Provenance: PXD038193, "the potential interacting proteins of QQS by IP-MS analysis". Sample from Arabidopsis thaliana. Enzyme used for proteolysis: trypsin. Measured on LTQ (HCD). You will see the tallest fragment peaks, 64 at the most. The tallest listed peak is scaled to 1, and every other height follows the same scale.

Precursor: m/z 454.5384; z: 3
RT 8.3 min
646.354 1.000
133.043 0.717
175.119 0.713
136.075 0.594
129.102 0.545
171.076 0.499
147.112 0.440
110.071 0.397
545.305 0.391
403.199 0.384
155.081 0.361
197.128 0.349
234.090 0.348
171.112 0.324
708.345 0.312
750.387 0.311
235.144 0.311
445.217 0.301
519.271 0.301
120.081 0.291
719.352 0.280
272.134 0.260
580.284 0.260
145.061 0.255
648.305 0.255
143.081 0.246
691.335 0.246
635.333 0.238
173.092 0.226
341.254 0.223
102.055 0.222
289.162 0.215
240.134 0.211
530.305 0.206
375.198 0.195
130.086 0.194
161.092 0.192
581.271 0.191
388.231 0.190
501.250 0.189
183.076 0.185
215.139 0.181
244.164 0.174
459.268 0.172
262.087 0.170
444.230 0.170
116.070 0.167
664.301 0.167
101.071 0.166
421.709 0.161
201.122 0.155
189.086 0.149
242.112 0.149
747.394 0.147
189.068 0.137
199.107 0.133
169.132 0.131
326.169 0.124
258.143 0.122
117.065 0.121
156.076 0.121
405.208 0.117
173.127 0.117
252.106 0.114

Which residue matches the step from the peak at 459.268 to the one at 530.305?
The peaks are 71.037 apart, matching alanine (A) with residue mass 71.037.

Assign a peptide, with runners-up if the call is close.
EAC(cam)GGHGYAAVNR, probability 99%

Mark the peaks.
175.119  y1 +R
289.162  y2 +N
388.231  y3 +V
459.268  y4 +A
530.305  y5 +A
750.387  y7 +GY
444.230  y8 2+ +H
501.250  y10 2+ +GG
581.271  y11 2+ +C(cam)
272.134  y2-NH3
183.076  b2-H2O
102.055  a1
173.092  a2
110.071  immonium H
133.043  immonium C(cam)
136.075  immonium Y

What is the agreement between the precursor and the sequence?
Calculated m/z: 454.5387; error: -0.6 ppm.

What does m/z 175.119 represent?
The peak at m/z 175.119 is assigned to y1, which represents the last residue (R), charge 1+.

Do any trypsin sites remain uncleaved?
None present.